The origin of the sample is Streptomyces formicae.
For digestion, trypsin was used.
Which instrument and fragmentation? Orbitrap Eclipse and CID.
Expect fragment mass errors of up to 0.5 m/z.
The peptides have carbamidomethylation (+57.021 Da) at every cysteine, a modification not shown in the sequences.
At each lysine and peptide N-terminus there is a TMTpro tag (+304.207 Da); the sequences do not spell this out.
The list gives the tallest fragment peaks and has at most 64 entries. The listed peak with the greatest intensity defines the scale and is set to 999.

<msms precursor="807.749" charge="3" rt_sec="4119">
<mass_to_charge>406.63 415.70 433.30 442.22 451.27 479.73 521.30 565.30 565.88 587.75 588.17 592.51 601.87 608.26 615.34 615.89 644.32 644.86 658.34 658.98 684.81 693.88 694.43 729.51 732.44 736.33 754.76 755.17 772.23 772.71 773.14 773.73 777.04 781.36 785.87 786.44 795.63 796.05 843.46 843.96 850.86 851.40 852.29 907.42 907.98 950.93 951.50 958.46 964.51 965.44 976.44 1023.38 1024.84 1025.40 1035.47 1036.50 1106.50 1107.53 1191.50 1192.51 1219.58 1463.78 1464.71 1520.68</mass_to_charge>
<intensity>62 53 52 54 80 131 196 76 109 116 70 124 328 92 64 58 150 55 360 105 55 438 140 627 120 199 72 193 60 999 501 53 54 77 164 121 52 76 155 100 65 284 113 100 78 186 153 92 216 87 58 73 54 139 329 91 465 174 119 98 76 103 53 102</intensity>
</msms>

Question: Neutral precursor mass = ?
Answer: The calculation (m/z − 1.00728) × 3 returns 2420.225 Da.

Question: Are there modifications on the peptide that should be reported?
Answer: No, there is none to report.

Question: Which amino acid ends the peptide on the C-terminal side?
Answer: That is arginine (R).

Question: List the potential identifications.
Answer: TDAHTAGPFIAAIDQGTTSSR
Conf.: 0.99
Other contenders: none

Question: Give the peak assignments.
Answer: 729.51 is b12²⁺, 1106.50 is y11, 693.88 is b11²⁺, 658.34 is b10²⁺, 1035.47 is y10, 601.87 is b9²⁺, 851.40 is y8, 964.51 is y9, 736.33 is y7, 521.30 is b2, 950.93 is y19²⁺, 1107.53 is y11 M+1, 785.87 is b13²⁺, 843.46 is b14²⁺, 479.73 is b7²⁺, 732.44 is y14²⁺, 852.29 is y8 M+1, 1463.78 is y14, 1520.68 is y15, 907.42 is b15²⁺, 958.46 is b7, 608.26 is y6, 1036.50 is y10 M+1, 965.44 is y9 M+1, 451.27 is b6²⁺, 1219.58 is y12, 684.81 is b11-H2O²⁺, 777.04 is b13-H2O²⁺, 415.70 is b5²⁺, 1464.71 is y14 M+1, 433.30 is y4-NH3

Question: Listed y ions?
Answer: y6, y7, y8, y9, y10, y11, y12, y14, y15 and y19.

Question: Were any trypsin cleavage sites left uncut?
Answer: Zero missed sites.